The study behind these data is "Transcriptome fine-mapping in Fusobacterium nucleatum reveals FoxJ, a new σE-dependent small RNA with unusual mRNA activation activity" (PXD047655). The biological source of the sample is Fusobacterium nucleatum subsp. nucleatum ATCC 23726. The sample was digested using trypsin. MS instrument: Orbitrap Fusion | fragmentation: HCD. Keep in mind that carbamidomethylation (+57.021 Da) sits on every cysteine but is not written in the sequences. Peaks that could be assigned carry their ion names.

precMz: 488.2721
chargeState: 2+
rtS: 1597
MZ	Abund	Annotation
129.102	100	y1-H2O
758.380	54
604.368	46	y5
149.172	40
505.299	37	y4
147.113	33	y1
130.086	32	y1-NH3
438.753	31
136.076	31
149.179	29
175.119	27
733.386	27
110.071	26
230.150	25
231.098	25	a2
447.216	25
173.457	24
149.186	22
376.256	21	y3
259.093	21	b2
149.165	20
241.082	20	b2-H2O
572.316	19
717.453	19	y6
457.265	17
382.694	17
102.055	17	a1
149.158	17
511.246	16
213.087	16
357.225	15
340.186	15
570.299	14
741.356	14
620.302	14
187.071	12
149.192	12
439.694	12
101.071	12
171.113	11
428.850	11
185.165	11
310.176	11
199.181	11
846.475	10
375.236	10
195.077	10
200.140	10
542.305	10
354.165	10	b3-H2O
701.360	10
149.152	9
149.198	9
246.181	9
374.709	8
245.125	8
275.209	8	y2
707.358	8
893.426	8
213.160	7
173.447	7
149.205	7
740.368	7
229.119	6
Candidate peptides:
  EEIVETKK (prob. 0.99)
Molecular formula: C42H74N10O16
Cleavages seen: 6 of 7
Source protein: Methionine--tRNA ligase (metG, Q8RE57)
Measured neutral mass: 974.530 Da
Order not fixed by the main ion series: none